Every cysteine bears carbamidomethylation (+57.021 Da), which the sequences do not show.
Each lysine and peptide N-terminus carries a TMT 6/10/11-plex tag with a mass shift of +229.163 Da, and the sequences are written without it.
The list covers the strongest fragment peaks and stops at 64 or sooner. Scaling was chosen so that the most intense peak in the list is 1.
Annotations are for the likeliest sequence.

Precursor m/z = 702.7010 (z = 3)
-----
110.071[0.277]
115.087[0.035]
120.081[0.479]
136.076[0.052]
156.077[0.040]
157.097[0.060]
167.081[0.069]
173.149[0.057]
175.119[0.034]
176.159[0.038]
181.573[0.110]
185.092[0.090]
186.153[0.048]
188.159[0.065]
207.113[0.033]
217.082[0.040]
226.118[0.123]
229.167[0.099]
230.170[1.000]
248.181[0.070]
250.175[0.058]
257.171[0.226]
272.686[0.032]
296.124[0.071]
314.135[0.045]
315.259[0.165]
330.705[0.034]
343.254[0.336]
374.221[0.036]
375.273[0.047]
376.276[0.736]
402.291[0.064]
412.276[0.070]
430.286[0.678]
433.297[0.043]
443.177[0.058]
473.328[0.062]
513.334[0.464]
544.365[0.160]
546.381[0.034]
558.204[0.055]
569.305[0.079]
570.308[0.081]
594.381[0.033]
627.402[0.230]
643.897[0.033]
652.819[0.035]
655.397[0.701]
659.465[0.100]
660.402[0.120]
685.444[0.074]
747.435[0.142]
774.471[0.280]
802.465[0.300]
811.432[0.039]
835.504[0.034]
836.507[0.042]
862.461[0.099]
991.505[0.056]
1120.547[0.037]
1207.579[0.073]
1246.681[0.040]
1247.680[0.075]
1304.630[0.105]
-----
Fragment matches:
* 376.276 = y1
* 513.334 = y2
* 257.171 = y2^2
* 660.402 = y3
* 330.705 = y3^2
* 747.435 = y4
* 374.221 = y4^2
* 862.461 = y5
* 991.505 = y6
* 1120.547 = y7
* 1207.579 = y8
* 1304.630 = y9
* 652.819 = y9^2
* 343.254 = b1
* 430.286 = b2
* 655.397 = b4
* 802.465 = b5
* 412.276 = b2-H2O
* 315.259 = a1
* 402.291 = a2
* 627.402 = a4
* 774.471 = a5
* 157.097 = int(SP-CO)
* 167.081 = int(SP-H2O)
* 185.092 = int(SP)
* 217.082 = int(SE)
* 226.118 = int(PQ)
* 296.124 = int(PSE-H2O)
* 314.135 = int(PSE)
* 443.177 = int(PSEE)
* 558.204 = int(PSEED)
* 110.071 = immonium H
* 120.081 = immonium F
* 230.170 = tag ion
Assignment: LSPQFPSEEDSFHK (99%)
PTMs: only the fixed ones | Formula: C90[13C]8H146N20[15N]2O29 | Matched intensity: 81% | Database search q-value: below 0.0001 | Source protein: Translation initiation factor eIF2B subunit beta (Eif2b2, Q99LD9) | Residues: 274-287 | Measured neutral mass: 2105.081 Da

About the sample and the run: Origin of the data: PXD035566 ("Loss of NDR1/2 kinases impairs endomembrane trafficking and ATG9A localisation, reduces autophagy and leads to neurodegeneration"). The biological material was derived from Mus musculus. The sample: strain: C57BL/6J background; material: hippocampus; time: postnatal day 20; extract: total proteome (phospho-enrichment flow-through), high-pH reversed-phase fraction; tmt mix: 5 control and 5 Ndr1/2 double knockout hippocampi; fraction: high-pH fraction 4. The digesting enzyme was trypsin. Spectra were recorded on Orbitrap Eclipse using HCD fragmentation.